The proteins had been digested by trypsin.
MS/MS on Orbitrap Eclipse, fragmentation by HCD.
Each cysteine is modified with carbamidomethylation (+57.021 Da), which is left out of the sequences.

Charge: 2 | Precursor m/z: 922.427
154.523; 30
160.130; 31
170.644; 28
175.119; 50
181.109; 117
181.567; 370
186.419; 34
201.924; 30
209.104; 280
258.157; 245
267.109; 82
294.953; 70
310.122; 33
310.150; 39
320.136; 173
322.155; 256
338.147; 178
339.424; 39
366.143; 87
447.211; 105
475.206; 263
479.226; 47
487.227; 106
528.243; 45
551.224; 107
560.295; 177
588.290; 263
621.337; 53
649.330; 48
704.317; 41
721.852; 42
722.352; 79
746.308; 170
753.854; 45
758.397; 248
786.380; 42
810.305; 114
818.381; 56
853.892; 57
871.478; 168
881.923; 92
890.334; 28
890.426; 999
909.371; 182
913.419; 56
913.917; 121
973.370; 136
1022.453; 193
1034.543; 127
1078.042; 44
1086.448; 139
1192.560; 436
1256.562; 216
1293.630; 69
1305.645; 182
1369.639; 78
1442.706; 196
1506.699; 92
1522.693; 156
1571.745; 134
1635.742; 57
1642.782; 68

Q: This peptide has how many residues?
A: 15 residues long.

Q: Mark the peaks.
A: 890.426 precursor-CH4SO++; 1192.560 y10-CH4SO+; 209.104 b2+; 475.206 b4+; 588.290 b5+; 322.155 y2+; 758.397 b6+; 258.157 y2-CH4SO+; 1256.562 y10+; 1442.706 y12-CH4SO+; 1022.453 y9-CH4SO+; 909.371 y8-CH4SO+; 1305.645 y11-CH4SO+; 338.147 b3+; 560.295 a5+; 320.136 b3-H2O+; 746.308 y7-CH4SO+; 871.478 b7+; 1522.693 b13+; 1086.448 y9+; 973.370 y8+; 1571.745 y13-CH4SO+; 1034.543 b8+; 913.917 precursor-NH3++; 181.109 a2+; 810.305 y7+; 551.224 y4+; 487.227 y4-CH4SO+; 447.211 a4+; 1506.699 y12+; 267.109 internal EH; 1369.639 y11+; 1293.630 b11+; 1642.782 y14-CH4SO+; 853.892 y14++; 1635.742 y13+; 818.381 y13++; 913.419 precursor-H2O++; 175.119 y1+; 753.854 y12++; 721.852 y12-CH4SO++; 786.380 y13-CH4SO++; 310.150 a3+

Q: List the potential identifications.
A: HAEHIK[Acetyl]LYGSDNDM[Oxidation]R
Estimated probability: 0.99
Also possible: none